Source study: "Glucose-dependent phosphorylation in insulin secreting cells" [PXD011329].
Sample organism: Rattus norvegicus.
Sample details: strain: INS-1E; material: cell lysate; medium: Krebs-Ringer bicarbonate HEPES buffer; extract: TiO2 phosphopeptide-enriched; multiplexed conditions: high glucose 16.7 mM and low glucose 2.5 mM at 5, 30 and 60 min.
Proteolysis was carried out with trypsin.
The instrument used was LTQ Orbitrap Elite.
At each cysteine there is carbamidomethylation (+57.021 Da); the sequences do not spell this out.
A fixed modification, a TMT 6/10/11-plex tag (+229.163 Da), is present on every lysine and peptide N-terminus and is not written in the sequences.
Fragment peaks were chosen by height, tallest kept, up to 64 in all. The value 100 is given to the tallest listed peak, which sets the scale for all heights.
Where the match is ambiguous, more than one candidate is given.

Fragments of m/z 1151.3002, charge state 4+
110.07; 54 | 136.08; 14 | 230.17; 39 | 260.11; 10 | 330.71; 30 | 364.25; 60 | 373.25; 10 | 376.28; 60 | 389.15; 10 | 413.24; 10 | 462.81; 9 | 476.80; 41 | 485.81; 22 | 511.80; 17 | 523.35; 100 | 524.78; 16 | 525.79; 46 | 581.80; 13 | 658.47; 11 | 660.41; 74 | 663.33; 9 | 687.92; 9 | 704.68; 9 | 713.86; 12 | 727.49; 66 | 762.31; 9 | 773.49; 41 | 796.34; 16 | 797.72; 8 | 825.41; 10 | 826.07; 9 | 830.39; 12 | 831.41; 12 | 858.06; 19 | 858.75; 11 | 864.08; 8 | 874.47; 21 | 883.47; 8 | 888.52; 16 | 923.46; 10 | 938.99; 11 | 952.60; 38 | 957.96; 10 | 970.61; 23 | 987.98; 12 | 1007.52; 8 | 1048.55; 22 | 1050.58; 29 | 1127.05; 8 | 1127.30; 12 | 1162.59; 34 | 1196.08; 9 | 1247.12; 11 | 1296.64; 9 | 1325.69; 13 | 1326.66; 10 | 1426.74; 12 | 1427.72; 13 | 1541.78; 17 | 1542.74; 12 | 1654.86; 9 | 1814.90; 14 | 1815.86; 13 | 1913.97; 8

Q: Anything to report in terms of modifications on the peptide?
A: Yep: phosphorylation on S3.

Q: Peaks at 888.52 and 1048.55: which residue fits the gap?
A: The match is cysteine (C) with carbamidomethylation: gap 160.03, residue mass 160.03.

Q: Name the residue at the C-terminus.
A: Lysine, written K.

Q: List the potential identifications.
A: AKS(+79.97)PQPPVEEEDEHFDDTVVCLDTYNCDLHFK - high, 99%

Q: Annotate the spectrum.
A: 110.07 is imm H, 136.08 is imm Y, 230.17 is tag ion, 260.11 is int VC, 330.71 is y3^2, 364.25 is b3-H3PO4^2, 376.28 is y1, 389.15 is int CLD, 413.24 is b3^2, 476.80 is b5-H3PO4^2, 523.35 is y2, 524.78 is y6^2, 525.79 is b5^2, 581.80 is y7^2, 658.47 is b2, 660.41 is y3, 663.33 is y8^2, 687.92 is b9-H3PO4^2, 704.68 is b14^3, 713.86 is y9^2, 727.49 is b3-H3PO4, 773.49 is y4, 830.39 is b17^3, 874.47 is b12-H3PO4^2, 888.52 is y5, 923.46 is b12^2, 938.99 is b13-H3PO4^2, 952.60 is b5-H3PO4, 987.98 is b13^2, 1007.52 is b14-H3PO4^2, 1048.55 is y6, 1050.58 is b5, 1162.59 is y7, 1196.08 is b17-H3PO4^2

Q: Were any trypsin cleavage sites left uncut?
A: It contains 1, located after K2.

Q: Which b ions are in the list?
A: b2, b3, b5, b12, b13, b14 and b17.